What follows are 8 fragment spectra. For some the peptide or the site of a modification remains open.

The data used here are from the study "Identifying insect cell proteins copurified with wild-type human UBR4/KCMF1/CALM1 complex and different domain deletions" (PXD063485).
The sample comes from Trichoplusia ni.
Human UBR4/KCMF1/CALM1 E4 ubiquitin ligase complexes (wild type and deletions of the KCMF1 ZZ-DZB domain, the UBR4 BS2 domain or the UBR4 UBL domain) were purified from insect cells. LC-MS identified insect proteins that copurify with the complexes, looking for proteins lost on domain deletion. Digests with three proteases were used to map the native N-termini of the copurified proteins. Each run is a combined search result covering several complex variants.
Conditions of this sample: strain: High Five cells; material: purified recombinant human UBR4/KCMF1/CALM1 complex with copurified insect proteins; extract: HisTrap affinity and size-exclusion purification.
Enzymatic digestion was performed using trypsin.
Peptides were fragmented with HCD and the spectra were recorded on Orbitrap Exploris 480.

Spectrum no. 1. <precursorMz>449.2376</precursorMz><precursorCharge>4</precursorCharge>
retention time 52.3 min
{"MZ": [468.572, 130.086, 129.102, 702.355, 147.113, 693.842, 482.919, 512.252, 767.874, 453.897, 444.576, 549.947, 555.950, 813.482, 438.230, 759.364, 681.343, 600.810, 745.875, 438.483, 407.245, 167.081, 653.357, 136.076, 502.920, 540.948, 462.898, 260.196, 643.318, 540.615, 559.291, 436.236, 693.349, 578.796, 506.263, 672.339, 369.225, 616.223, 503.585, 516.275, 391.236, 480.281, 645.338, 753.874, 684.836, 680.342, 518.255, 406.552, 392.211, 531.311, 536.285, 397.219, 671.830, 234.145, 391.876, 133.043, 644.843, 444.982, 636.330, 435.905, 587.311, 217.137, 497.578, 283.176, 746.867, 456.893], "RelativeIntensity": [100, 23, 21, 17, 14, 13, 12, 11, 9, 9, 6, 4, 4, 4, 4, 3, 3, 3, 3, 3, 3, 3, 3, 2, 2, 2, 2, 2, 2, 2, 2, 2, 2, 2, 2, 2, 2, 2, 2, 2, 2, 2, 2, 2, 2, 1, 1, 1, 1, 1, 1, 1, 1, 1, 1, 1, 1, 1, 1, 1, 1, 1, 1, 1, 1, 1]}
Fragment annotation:
  129.102 y1-H2O
  130.086 y1-NH3
  147.113 y1
  260.196 y2
  391.236 y3
  406.552 b9 3+
  444.982 precursor-NH3 4+
  468.572 b11 3+
  480.281 b7 2+
  506.263 y4
  512.252 b12 3+
  536.285 b8-NH3 2+
  549.947 b13 3+
  559.291 y5-H2O
  600.810 b9-NH3 2+
  636.330 b10-NH3 2+
  644.843 b10 2+
  693.349 b11-H2O 2+
  693.842 b11-NH3 2+
  702.355 b11 2+
  759.364 b12-NH3 2+
  767.874 b12 2+
Rank 1: TERLRFREEADMLK
Conf.: strong, 90%
Explained intensity: 69%
Precursor neutral mass: 1792.921 Da
Order not shown by the fragments: T1-R7

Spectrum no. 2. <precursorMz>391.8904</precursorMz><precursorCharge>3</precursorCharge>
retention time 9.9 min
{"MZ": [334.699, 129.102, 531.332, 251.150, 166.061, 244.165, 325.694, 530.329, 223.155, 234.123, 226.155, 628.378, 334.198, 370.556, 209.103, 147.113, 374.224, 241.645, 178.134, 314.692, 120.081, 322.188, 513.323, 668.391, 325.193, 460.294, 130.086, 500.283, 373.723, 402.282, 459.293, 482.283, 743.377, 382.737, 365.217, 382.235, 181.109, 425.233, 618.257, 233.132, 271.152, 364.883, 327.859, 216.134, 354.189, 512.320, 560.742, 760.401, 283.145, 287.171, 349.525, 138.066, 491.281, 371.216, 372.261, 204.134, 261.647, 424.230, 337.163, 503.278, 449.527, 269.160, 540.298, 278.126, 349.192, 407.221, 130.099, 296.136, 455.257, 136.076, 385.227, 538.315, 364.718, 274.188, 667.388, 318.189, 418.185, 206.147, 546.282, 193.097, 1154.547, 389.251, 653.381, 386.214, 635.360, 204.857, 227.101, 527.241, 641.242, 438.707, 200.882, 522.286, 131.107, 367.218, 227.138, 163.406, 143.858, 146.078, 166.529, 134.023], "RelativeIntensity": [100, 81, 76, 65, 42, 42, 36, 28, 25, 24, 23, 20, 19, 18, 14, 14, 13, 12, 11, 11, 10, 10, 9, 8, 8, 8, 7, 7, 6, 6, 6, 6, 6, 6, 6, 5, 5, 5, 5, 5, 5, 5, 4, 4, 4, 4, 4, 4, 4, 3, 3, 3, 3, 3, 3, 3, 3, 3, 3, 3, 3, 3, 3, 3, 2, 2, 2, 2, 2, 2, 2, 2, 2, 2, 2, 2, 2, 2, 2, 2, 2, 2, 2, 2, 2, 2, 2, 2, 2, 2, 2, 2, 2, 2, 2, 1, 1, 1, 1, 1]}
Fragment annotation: -
Rank 1: no confident match
Precursor neutral mass: 1172.649 Da

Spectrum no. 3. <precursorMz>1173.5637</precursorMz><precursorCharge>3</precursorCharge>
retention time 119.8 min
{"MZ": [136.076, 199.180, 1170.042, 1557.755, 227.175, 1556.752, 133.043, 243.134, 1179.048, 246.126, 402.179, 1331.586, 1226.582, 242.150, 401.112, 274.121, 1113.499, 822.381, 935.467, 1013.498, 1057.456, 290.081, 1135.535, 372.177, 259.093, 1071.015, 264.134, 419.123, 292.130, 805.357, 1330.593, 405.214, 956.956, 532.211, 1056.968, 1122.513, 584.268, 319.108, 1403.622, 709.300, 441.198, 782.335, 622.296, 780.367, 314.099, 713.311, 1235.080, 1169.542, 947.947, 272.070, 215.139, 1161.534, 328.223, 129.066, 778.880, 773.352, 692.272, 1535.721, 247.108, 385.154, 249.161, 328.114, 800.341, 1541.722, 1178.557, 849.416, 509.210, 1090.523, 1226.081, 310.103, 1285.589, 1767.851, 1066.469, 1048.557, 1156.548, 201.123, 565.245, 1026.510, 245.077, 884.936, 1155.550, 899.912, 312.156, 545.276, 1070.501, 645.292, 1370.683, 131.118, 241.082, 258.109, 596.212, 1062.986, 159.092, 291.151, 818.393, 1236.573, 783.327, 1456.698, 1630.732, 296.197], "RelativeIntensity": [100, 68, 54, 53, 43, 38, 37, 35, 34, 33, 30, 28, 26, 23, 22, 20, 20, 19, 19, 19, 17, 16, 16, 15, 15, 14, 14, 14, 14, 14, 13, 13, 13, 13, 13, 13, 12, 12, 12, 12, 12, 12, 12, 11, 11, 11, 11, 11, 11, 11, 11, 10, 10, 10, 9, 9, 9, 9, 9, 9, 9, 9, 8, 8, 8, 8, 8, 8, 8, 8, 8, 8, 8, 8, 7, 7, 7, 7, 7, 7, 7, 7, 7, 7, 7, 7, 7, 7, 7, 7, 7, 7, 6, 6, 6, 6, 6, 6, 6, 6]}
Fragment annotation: -
Rank 1: unknown
Precursor neutral mass: 3517.669 Da

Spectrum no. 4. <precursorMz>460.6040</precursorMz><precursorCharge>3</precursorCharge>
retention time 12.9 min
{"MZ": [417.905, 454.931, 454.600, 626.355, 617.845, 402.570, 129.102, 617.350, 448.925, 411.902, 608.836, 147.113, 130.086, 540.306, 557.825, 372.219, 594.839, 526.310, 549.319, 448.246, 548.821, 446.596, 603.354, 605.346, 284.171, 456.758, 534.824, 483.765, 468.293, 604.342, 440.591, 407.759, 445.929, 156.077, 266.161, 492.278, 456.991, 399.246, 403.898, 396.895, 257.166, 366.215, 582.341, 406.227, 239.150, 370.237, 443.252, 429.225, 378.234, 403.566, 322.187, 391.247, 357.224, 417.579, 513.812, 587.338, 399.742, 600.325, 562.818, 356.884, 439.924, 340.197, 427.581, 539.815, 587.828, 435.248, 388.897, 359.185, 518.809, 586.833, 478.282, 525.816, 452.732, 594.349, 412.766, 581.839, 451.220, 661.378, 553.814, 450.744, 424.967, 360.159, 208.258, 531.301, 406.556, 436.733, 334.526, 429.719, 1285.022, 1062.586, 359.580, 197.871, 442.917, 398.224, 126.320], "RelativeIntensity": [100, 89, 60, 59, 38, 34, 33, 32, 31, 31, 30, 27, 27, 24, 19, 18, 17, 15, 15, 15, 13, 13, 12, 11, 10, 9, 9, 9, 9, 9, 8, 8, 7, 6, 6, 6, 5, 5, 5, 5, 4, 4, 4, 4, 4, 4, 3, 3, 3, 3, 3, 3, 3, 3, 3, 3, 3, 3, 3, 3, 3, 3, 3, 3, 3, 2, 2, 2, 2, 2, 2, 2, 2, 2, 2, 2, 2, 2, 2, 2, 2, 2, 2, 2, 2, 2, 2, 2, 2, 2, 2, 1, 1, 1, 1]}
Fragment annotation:
  129.102 y1-H2O
  130.086 y1-NH3
  147.113 y1
  239.150 b2-NH3
  257.166 b4 2+
  266.161 y2-H2O
  284.171 y2
  322.187 internal-ALH
  340.197 b3-NH3
  357.224 b3
  399.246 b7 2+
  427.581 y11 3+
  448.246 b8-NH3 2+
  454.600 precursor-H2O 3+
  454.931 precursor-NH3 3+
  456.758 b8 2+
  468.293 y4
  483.765 b9-NH3 2+
  492.278 b9 2+
  539.815 b10-H2O 2+
  540.306 b10-NH3 2+
  548.821 b10 2+
  549.319 b10 2+ isotope
  553.814 y10-H2O 2+
  562.818 y10 2+
  608.836 b11-NH3 2+
  617.350 b11 2+
Rank 1: VRTRAGRDALHK
Conf.: strong, 95%
Explained intensity: 44%
Precursor neutral mass: 1378.790 Da
Order not shown by the fragments: A5-R7

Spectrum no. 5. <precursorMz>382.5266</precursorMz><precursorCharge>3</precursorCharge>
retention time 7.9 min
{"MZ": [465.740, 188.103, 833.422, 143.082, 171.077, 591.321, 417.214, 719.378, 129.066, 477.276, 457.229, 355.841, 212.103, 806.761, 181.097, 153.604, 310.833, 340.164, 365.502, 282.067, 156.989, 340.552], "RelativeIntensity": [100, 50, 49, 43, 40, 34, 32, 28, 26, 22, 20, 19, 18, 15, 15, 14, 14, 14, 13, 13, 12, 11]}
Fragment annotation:
  188.103 a2
  212.103 internal-PN
  417.214 y7 2+
  457.229 y8-NH3 2+
  465.740 y8 2+
  477.276 y4
  591.321 y5
  719.378 y6
  833.422 y7
Rank 1: NTPNQNSSRK
Conf.: strong, 95%
Explained intensity: 59%
Precursor neutral mass: 1144.558 Da
Order not shown by the fragments: N1-T2, S7-K10

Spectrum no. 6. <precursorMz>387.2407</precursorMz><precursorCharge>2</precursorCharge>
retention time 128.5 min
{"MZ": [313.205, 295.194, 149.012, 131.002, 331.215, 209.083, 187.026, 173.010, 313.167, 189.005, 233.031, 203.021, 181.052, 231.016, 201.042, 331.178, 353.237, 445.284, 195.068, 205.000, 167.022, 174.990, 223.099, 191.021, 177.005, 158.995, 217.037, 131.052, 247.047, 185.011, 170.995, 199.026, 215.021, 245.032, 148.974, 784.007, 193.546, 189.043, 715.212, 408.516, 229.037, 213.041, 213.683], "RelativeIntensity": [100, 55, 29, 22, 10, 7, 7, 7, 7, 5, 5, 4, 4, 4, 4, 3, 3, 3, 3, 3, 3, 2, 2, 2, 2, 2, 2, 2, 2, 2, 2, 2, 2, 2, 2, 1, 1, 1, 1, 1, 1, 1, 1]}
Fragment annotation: -
Rank 1: unknown
Precursor neutral mass: 772.467 Da

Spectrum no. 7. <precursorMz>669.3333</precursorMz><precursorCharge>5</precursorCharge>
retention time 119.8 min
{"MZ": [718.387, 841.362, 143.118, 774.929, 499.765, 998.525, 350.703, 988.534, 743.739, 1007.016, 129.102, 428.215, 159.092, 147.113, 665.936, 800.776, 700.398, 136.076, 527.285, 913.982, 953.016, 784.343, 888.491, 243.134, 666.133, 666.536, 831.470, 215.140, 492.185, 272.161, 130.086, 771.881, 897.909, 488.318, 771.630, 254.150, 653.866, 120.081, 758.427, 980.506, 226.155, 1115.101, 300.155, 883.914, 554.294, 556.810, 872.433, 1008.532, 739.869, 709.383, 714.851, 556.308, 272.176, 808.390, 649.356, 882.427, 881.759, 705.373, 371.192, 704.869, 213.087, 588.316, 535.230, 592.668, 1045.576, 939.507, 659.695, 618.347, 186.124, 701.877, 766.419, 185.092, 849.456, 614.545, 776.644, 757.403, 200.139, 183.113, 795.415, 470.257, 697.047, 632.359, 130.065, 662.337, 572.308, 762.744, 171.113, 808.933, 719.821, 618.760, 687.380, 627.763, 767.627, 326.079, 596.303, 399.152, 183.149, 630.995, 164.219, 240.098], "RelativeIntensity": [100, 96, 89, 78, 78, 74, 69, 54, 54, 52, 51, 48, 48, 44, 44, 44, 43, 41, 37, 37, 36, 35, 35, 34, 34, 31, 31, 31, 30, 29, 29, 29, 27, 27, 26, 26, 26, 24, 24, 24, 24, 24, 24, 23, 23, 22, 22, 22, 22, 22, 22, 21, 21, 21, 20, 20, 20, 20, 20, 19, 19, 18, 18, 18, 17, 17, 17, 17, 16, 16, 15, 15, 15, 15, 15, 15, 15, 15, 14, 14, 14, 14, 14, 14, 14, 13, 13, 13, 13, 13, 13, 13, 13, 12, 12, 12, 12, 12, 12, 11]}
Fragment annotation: -
Rank 1: none found
Precursor neutral mass: 3341.630 Da

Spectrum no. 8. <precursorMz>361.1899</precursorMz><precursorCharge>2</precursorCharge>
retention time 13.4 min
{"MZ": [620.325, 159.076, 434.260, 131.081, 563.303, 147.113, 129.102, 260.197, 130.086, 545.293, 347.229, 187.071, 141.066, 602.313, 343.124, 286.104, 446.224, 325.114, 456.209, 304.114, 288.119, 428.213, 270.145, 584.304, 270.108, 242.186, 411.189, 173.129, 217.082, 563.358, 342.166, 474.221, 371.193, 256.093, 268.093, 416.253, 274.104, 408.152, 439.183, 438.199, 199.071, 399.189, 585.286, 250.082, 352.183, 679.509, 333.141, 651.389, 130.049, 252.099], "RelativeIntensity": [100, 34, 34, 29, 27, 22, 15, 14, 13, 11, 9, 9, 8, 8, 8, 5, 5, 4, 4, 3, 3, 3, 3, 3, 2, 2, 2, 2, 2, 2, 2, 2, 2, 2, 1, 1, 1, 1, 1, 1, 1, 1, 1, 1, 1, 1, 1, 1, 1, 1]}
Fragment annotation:
  129.102 y1-H2O
  130.086 y1-NH3
  131.081 a2
  141.066 b2-H2O
  147.113 y1
  159.076 b2
  187.071 internal-GE
  199.071 internal-ES-H2O
  217.082 internal-ES
  242.186 y2-H2O
  256.093 internal-GES-H2O
  260.197 y2
  270.108 b3-H2O
  274.104 internal-GES
  286.104 internal-ESS-H2O
  288.119 b3
  304.114 internal-ESS
  347.229 y3
  352.183 precursor-H2O 2+
  416.253 y4-H2O
  434.260 y4
  545.293 y5-H2O
  563.303 y5
  602.313 y6-H2O
  620.325 y6
Rank 1: TGESSLK
Conf.: strong, 95%
Explained intensity: 87%
Precursor neutral mass: 720.365 Da
Order not shown by the fragments: none